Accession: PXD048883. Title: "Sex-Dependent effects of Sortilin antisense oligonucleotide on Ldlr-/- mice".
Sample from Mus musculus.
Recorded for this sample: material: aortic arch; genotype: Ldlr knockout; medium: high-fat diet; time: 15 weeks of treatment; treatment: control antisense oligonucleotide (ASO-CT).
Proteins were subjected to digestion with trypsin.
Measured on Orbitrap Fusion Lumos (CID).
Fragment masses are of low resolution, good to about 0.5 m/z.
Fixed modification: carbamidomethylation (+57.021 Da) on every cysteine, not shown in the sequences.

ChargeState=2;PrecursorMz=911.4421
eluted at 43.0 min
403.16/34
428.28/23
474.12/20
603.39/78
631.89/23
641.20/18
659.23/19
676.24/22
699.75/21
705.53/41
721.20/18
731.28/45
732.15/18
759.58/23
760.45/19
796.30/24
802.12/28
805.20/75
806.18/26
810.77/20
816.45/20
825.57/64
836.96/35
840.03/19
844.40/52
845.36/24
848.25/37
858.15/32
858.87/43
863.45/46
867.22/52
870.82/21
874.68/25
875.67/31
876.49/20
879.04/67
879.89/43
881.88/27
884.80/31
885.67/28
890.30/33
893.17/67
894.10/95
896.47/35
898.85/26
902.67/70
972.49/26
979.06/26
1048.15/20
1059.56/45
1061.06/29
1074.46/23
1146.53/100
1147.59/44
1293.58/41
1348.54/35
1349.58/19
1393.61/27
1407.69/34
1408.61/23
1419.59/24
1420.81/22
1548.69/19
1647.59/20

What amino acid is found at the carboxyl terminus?
The residue is arginine (R).

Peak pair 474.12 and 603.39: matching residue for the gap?
Delta = 129.27; match: glutamate (E) (residue mass 129.04).

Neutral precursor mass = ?
With 1.00728 as the proton mass, (m/z − 1.00728) × 2 = 1820.870 Da.

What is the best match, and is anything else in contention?
TANQNFSSQLQEAEVR (very strong)

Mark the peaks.
403.16	y3
474.12	y4
603.39	y5
731.28	y6
844.40	y7
972.49	y8
1059.56	y9
1146.53	y10
1293.58	y11
1407.69	y12
825.57	y14++
676.24	b6
1348.54	b12
1419.59	b13
1548.69	b14
1647.59	b15
816.45	y14-H2O++
659.23	b6-NH3
1074.46	b10-NH3
902.67	prec-H2O++
732.15	y6 M+1
845.36	y7 M+1
1147.59	y10 M+1
1349.58	b12 M+1
1408.61	y12 M+1

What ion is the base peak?
The ion y10 gives the peak at m/z 1146.53; it corresponds to the last 10 residues (SSQLQEAEVR), charge 1+.

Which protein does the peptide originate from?
Myotonin-protein kinase (Dmpk, P54265), residues 496 to 511.

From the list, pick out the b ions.
b6, b12, b13, b14 and b15.

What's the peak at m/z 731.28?
The ion at m/z 731.28 is y6, corresponding to the last 6 residues (QEAEVR), charge 1+.